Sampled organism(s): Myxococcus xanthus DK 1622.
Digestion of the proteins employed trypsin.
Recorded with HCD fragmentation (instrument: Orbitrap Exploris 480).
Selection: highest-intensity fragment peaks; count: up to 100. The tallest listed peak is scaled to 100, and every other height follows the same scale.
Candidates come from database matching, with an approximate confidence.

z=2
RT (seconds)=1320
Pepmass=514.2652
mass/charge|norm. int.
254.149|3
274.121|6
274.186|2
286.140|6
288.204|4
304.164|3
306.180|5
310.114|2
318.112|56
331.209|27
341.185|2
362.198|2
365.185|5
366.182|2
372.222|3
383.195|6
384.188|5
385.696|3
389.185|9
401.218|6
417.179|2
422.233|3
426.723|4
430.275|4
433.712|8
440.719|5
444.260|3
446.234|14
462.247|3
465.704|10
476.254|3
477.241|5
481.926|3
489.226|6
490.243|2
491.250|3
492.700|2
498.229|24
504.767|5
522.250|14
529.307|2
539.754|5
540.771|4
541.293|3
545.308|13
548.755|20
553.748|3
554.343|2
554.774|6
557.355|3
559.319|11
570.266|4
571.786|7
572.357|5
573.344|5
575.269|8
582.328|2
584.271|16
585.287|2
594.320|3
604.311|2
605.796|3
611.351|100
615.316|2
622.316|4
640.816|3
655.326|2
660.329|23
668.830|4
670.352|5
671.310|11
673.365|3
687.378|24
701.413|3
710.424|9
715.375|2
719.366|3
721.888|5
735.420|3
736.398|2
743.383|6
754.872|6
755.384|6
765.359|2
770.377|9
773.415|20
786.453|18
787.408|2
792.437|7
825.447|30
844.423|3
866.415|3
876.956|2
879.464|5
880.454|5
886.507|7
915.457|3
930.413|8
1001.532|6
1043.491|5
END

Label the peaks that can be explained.
  611.351 y5
  318.112 b3
  825.447 y7
  710.424 y6
  389.185 a4
  401.218 y3
  306.180 y5 2+
  384.188 y3-NH3
  594.320 y5-NH3
  304.164 y2
  417.179 b4

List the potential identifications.
AMDVPLPER
Confidence in the match: high, 99%

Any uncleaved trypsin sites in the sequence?
No site was missed.

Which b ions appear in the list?
b3 and b4.

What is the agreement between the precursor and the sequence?
The error is -0.9 ppm, given a calculated m/z of 514.2657.

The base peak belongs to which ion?
m/z 611.351 represents y5, namely the last 5 residues (PLPER), charge 1+.